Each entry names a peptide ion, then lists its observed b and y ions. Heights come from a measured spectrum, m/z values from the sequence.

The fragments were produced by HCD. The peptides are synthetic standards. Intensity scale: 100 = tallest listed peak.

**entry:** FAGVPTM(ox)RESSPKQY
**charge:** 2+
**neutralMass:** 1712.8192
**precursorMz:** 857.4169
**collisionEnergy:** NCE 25
219.113(17%) b_2,
276.134(64%) b_3,
310.140(21%) y_2,
375.203(45%) b_4,
438.235(5%) y_3,
472.255(1%) b_5,
535.287(46%) y_4,
571.269(1%) y_9^2+,
622.320(8%) y_5,
670.319(91%) y_11^2+,
702.851(26%) b_13^2+,
709.352(5%) y_6,
719.853(7%) y_12^2+,
748.364(24%) y_13^2+,
766.880(100%) b_14^2+,
783.883(7%) y_14^2+,
838.394(2%) y_7,
876.440(1%) b_8,
994.495(2%) y_8,
1005.482(5%) b_9,
1092.514(6%) b_10,
1141.531(2%) y_9,
1179.546(30%) b_11,
1242.578(2%) y_10,
1339.631(61%) y_11,
1404.694(13%) b_13,
1495.721(1%) y_13

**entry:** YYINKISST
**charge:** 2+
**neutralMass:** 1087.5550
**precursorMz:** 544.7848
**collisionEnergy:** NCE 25
120.066(14%) y_1,
207.098(12%) y_2,
294.130(3%) y_3,
327.134(56%) b_2,
381.721(4%) y_7^2+,
407.214(2%) y_4,
440.218(6%) b_3,
463.253(4%) y_8^2+,
535.309(12%) y_5,
554.261(2%) b_4,
649.352(40%) y_6,
682.356(3%) b_5,
762.436(100%) y_7,
795.440(10%) b_6,
882.472(16%) b_7,
925.499(19%) y_8,
969.504(8%) b_8

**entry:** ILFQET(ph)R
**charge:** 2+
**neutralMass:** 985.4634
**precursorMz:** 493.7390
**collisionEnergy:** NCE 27
175.119(5%) y_1,
227.175(45%) b_2,
356.133(1%) y_2,
374.244(3%) b_3,
380.655(13%) y_5^2+,
437.197(6%) y_6^2+,
485.176(5%) y_3,
613.234(8%) y_4,
760.303(100%) y_5,
873.387(23%) y_6

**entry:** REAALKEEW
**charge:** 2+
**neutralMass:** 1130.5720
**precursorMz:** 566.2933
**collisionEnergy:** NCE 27
205.097(21%) y_1,
286.151(2%) b_2,
334.140(8%) y_2,
335.206(2%) b_6^2+,
357.188(2%) b_3,
399.727(19%) b_7^2+,
428.225(9%) b_4,
463.182(5%) y_3,
464.248(100%) b_8^2+,
541.309(50%) b_5,
591.277(9%) y_4,
669.404(43%) b_6,
704.361(2%) y_5,
798.447(32%) b_7,
927.489(12%) b_8,
975.478(1%) y_8

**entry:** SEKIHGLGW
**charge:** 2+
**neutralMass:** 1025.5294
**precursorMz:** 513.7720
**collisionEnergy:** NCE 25
205.097(43%) y_1,
217.082(30%) b_2,
262.119(100%) y_2,
326.674(4%) b_6^2+,
345.177(8%) b_3,
375.203(6%) y_3,
383.216(13%) b_7^2+,
405.735(37%) y_7^2+,
411.727(29%) b_8^2+,
432.224(24%) y_4,
458.261(22%) b_4,
470.256(11%) y_8^2+,
569.283(37%) y_5,
595.320(52%) b_5,
652.341(12%) b_6,
682.367(21%) y_6,
765.425(54%) b_7,
810.462(44%) y_7,
822.447(31%) b_8,
939.505(1%) y_8

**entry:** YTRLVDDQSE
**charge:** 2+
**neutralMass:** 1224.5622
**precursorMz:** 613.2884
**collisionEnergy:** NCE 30
148.060(63%) y_1,
235.092(100%) y_2,
265.118(6%) b_2,
317.190(1%) b_5^2+,
363.151(4%) y_3,
374.703(3%) b_6^2+,
421.219(16%) b_3,
432.217(21%) b_7^2+,
496.246(12%) b_8^2+,
531.757(2%) y_9^2+,
534.303(11%) b_4,
539.762(13%) b_9^2+,
593.205(2%) y_5,
633.372(49%) b_5,
748.399(45%) b_6,
863.426(78%) b_7,
961.458(7%) y_8,
991.484(76%) b_8,
1062.506(4%) y_9,
1078.516(19%) b_9